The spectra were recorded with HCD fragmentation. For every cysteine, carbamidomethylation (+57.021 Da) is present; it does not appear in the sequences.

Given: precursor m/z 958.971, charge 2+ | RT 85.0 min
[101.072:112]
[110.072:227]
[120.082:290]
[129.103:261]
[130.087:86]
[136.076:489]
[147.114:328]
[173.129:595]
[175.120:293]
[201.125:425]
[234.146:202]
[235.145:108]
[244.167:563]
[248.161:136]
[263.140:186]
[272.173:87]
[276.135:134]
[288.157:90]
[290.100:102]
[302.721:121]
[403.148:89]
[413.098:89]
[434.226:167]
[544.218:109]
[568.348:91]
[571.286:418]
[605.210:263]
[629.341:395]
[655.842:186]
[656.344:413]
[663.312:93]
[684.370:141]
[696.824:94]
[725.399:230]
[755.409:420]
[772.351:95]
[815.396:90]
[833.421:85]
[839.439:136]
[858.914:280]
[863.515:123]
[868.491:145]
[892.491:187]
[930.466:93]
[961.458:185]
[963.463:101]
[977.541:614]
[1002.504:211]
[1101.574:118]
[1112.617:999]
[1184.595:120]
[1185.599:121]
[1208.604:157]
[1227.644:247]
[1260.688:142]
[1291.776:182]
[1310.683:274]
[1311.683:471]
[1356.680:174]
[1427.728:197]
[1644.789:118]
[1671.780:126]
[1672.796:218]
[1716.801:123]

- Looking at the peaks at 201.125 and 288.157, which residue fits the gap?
  The two peaks differ by 87.032; this matches serine (S), residue mass 87.032.

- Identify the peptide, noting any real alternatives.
  SISN(+0.98)SAEDPFIAIHAESK, probability 99%

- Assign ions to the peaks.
  y1 = 147.114, y2 = 234.146, y4 = 434.226, y5 = 571.286, y6 = 684.370, y7 = 755.409, y8 = 868.491, y10 = 1112.617, y11 = 1227.644, y12 = 1356.680, y13 = 1427.728, y15²⁺ = 815.396, y16²⁺ = 858.914, b2 = 201.125, b3 = 288.157, y1-H2O = 129.103, y1-NH3 = 130.087, a2 = 173.129, int(SN(+0.98)S) = 290.100, int(N(+0.98)SAE) = 403.148, H immonium = 110.072, F immonium = 120.082

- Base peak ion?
  The peak at m/z 1112.617 is y10: the last 10 residues (PFIAIHAESK), charge 1+.

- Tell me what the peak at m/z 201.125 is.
  At m/z 201.125 the ion is b2, which denotes the first 2 residues (SI), charge 1+.